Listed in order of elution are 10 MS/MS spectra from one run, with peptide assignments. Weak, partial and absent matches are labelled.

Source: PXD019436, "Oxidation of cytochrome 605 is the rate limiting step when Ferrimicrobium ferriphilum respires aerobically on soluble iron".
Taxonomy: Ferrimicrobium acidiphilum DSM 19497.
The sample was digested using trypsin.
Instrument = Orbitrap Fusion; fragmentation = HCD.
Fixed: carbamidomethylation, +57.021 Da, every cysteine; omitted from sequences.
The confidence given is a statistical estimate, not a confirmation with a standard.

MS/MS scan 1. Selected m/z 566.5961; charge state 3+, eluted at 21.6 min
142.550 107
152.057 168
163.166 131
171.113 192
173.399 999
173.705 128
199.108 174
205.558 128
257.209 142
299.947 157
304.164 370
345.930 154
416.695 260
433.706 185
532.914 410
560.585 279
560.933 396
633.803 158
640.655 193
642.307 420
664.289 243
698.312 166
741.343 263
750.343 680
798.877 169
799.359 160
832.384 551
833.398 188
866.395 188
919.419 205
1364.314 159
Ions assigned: 304.164 -> y2, 664.289 -> y6, 832.384 -> y8, 416.695 -> y8(2+), 919.419 -> y9, 750.343 -> y15(2+), 798.877 -> y16(2+), 532.914 -> y16(3+), 199.108 -> b2, 642.307 -> b7, 866.395 -> b9, 433.706 -> b9(2+), 698.312 -> y14-NH3(2+), 741.343 -> y15-H2O(2+), 171.113 -> a2, 560.585 -> precursor-H2O(3+)
Leading candidate: TPSQ[+0.9840]GGLHSPAGSTDER (likely, 80%)

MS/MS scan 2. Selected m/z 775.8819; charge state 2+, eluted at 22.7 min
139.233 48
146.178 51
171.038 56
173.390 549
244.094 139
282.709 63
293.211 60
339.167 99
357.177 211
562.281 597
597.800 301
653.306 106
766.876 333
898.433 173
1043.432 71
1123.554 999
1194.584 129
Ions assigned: 898.433 -> y8, 1123.554 -> y10, 562.281 -> y10(2+), 1194.584 -> y11, 597.800 -> y11(2+), 244.094 -> b2, 357.177 -> b3, 339.167 -> b3-H2O, 766.876 -> precursor-H2O(2+)
Leading candidate: ENIAPQAAHEEVSR (very likely, 90%)
Precursor error: +0.5 ppm
Explained intensity: 75%
Backbone bonds with an ion: 4 of 13

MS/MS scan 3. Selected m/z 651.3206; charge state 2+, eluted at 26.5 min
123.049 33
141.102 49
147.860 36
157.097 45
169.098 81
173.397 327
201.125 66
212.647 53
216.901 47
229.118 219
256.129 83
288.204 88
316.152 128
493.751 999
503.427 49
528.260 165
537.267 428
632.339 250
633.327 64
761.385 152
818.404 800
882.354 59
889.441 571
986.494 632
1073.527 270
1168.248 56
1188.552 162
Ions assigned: 288.204 -> y2, 632.339 -> y5, 761.385 -> y6, 818.404 -> y7, 889.441 -> y8, 986.494 -> y9, 493.751 -> y9(2+), 1073.527 -> y10, 537.267 -> y10(2+), 1188.552 -> y11, 229.118 -> b2, 316.152 -> b3, 528.260 -> y10-H2O(2+), 201.125 -> a2, 141.102 -> internal PA-CO, 169.098 -> internal PA, 256.129 -> internal SPA
Leading candidate: LDSPAGETNQ[+0.9840]LR (toss-up, 60%); or LDSPAGETN[+0.9840]QLR (long shot, 35%)
The fragments leave the site open.

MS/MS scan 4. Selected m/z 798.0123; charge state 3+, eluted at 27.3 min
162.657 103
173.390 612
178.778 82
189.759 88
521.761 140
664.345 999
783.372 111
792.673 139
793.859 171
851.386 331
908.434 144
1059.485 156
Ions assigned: 521.761 -> y9(2+), 793.859 -> y15(2+), 851.386 -> y16(2+), 1059.485 -> y20(2+)
Leading candidate: CNTDSIDN[+0.9840]SAGVDTSDHEVNIK (long shot, 35%); or CNTDSIDNSAGVDTSDHEVN[+0.9840]IK (long shot, 10%)
The fragments leave the site open.

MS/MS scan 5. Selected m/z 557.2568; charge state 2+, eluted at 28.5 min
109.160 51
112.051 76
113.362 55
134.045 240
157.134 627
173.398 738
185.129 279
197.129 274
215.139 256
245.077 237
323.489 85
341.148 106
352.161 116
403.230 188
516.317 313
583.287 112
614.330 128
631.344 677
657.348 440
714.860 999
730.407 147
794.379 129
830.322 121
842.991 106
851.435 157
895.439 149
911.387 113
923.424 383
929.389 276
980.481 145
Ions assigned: 134.045 -> y1, 830.322 -> y7, 929.389 -> y8, 185.129 -> b2, 851.435 -> b8, 980.481 -> b9, 245.077 -> y2-H2O, 911.387 -> y8-H2O, 631.344 -> b6-H2O, 157.134 -> a2, 352.161 -> internal VDH
Leading candidate: ALVDHLSDED (likely, 80%)

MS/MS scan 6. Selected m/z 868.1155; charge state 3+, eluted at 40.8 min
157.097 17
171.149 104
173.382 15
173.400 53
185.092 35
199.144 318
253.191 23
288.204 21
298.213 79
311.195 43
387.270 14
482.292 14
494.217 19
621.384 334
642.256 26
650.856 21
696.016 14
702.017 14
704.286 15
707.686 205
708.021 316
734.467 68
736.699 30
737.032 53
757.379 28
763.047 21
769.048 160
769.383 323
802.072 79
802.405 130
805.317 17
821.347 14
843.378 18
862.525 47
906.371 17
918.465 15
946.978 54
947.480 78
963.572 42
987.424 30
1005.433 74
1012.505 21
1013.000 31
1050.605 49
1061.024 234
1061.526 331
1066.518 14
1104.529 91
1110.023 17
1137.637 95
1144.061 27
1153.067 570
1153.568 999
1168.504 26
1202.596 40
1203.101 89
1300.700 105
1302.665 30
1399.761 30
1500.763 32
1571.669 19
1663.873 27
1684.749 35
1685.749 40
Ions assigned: 288.204 -> y2, 387.270 -> y3, 621.384 -> y5, 311.195 -> y5(2+), 734.467 -> y6, 862.525 -> y7, 963.572 -> y8, 1050.605 -> y9, 1137.637 -> y10, 1300.700 -> y11, 650.856 -> y11(2+), 1399.761 -> y12, 1663.873 -> y14, 918.465 -> y16(2+), 946.978 -> y17(2+), 1012.505 -> y18(2+), 1061.024 -> y19(2+), 1104.529 -> y20(2+), 1153.067 -> y21(2+), 769.048 -> y21(3+), 1202.596 -> y22(2+), 802.072 -> y22(3+), 199.144 -> b2, 298.213 -> b3, 482.292 -> b5, 1144.061 -> y21-H2O(2+), 171.149 -> a2, 157.097 -> internal PS-CO, 185.092 -> internal PS, 769.383 -> y21(3+) 13C, 802.405 -> y22(3+) 13C, 947.480 -> y17(2+) 13C, 1013.000 -> y18(2+) 13C, 1061.526 -> y19(2+) 13C, 1153.568 -> y21(2+) 13C, 1203.101 -> y22(2+) 13C
Leading candidate: VVVPSPMGGDYTVYSSTQIPHVLR (near certain, 99%)
Precursor error: -0.6 ppm
Explained intensity: 80%
Backbone bonds with an ion: 18 of 23

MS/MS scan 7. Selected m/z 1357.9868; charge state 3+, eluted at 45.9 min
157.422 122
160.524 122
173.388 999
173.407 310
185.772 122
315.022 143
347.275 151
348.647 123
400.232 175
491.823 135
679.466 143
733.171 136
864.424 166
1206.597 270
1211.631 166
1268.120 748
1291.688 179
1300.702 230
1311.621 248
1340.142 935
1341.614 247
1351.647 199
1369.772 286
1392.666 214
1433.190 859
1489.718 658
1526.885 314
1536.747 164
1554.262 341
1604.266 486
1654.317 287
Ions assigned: 400.232 -> y4, 1300.702 -> y11, 1268.120 -> y23(2+), 1311.621 -> y24(2+), 1340.142 -> y25(2+), 1433.190 -> y26(2+), 1489.718 -> y27(2+), 1604.266 -> y29(2+), 864.424 -> b8, 1206.597 -> b11, 1392.666 -> b12, 1536.747 -> b14, 1351.647 -> precursor-H2O(3+)
Leading candidate: YGVTESQVTQLWGSPSSTSTTTYDGHPEVIWIYPAGR as its M+1 isotope (toss-up, 60%)

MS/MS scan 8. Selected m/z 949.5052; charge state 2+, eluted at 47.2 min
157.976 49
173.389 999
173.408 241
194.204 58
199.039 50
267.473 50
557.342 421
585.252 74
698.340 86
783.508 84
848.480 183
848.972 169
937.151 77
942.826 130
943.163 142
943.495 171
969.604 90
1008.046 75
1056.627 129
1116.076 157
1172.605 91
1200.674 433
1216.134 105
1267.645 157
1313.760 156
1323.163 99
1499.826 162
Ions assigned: 557.342 -> y5, 783.508 -> y7, 969.604 -> y8, 1056.627 -> y9, 1200.674 -> y11, 1313.760 -> y12, 1499.826 -> y14, 848.480 -> y16(2+), 585.252 -> b6, 698.340 -> b7
Leading candidate: SDPVGEIGSSWLIPVVSR (very likely, 90%)
Precursor error: +0.7 ppm
Explained intensity: 39%
Backbone bonds with an ion: 8 of 17

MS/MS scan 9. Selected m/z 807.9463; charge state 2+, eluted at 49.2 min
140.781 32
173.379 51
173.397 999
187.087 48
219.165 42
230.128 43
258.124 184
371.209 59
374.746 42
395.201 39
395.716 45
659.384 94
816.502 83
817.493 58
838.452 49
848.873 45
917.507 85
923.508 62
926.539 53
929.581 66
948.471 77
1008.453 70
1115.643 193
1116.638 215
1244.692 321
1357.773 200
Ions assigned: 816.502 -> y7, 929.581 -> y8, 1115.643 -> y10, 1244.692 -> y11, 1357.773 -> y12, 258.124 -> b2, 371.209 -> b3, 230.128 -> a2, 1116.638 -> y10 13C
Leading candidate: AWLQ[+0.9840]GELSQISLLR (toss-up, 40%)

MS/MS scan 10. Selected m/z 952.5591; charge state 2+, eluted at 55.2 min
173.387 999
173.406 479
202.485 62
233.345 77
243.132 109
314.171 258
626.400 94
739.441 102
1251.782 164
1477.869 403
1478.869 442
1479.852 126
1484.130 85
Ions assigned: 1251.782 -> y12, 1477.869 -> y14, 739.441 -> y14(2+), 243.132 -> b2, 314.171 -> b3, 1478.869 -> y14 13C
Leading candidate: LEALPEPVDLVIIAVNAK (toss-up, 60%)